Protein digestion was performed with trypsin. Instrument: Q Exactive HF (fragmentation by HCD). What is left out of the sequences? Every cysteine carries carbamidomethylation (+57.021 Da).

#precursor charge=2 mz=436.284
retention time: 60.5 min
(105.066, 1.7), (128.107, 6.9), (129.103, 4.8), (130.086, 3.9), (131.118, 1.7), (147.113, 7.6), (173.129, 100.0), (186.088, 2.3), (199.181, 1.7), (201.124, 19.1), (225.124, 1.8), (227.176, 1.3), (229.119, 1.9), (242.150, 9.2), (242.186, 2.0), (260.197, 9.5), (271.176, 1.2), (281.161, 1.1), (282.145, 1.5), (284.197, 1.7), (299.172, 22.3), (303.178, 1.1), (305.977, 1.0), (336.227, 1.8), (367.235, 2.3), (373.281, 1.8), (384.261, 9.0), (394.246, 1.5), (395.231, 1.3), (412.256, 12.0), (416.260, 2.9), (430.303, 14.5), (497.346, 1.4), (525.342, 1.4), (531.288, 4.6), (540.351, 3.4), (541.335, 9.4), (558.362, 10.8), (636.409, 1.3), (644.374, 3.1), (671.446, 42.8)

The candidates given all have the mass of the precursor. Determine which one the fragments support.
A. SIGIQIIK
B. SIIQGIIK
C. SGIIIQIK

SIIQGIIK, listed as B. Compare the matched b and y ions: 6 for A, 8 for B and 2 for C.

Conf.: secure, 99%
Interpreted peaks: 129.103 y1-H2O | 130.086 y1-NH3 | 147.113 y1 | 173.129 a2 | 186.088 int. QG | 199.181 int. II-CO | 201.124 b2 | 227.176 int. II | 242.150 int. IQ | 242.186 y2-H2O | 260.197 y2 | 284.197 int. GII | 299.172 int. IQG | 336.227 y6^2+ | 373.281 y3 | 412.256 int. IIQG | 430.303 y4 | 541.335 y5-NH3 | 558.362 y5 | 671.446 y6